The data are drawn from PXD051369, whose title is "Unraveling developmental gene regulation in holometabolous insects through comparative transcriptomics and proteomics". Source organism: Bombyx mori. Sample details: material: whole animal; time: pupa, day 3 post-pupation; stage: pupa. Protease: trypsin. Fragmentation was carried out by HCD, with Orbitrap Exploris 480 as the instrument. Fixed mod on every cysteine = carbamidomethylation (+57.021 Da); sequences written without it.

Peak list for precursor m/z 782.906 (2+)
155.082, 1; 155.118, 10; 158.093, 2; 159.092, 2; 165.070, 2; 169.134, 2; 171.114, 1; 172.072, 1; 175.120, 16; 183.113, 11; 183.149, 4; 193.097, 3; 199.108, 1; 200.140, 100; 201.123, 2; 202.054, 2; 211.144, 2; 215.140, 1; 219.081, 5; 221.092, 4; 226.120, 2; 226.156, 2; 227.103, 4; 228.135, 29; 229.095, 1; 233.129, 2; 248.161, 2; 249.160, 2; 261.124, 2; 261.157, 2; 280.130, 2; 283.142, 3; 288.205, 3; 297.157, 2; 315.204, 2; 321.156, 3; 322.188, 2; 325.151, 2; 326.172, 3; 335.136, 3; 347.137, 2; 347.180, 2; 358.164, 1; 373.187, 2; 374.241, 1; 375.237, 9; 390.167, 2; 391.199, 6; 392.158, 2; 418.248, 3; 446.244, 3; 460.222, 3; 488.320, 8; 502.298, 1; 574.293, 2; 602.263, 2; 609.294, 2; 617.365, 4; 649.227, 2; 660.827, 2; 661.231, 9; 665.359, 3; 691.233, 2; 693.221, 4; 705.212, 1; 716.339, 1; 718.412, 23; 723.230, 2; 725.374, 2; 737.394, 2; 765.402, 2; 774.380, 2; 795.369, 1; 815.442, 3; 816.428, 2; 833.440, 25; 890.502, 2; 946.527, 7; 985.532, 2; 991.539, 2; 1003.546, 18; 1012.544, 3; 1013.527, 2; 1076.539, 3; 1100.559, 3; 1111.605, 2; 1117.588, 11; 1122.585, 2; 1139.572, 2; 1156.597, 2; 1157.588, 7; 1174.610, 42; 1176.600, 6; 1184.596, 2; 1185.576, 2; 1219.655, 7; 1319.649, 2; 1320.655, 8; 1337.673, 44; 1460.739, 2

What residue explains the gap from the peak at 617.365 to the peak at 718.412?
The gap amounts to 101.047; the matching residue is threonine (T) at residue mass 101.048.

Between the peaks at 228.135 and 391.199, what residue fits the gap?
gap=163.064; residue=tyrosine (Y); residue mass=163.063

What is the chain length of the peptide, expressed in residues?
The peptide is 14 residues long.

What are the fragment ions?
{"y1": 175.120, "y2": 288.205, "y3": 375.237, "y4": 488.320, "y5": 617.365, "y6": 718.412, "y7": 833.440, "y8": 946.527, "y9": 1003.546, "y10": 1117.588, "y11": 1174.610, "y12": 1337.673, "b2": 228.135, "b3": 391.199, "y1-17": 158.093, "y9-18": 985.532, "y10-17": 1100.559, "y11-18": 1156.597, "y11-17": 1157.588, "y12-17": 1320.655, "y12-17^2": 660.827, "b3-18": 373.187, "b6-17": 602.263, "a2": 200.140, "int GL": 171.114, "int GN": 172.072, "int LS-18": 183.113, "int YG-28": 193.097, "int LS": 201.123, "int YG": 221.092, "int GNG": 229.095, "int YGN": 335.136, "int YGNG": 392.158}

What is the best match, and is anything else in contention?
  NIYGNGLDTELSIR (0.99)
Probable co-eluting peptide: AM(+15.99)QPMTGFAIQLNK [z=2] - b2 219.081, y2 261.157, b3 347.137, y3 374.241, y4 502.298, y11 1219.655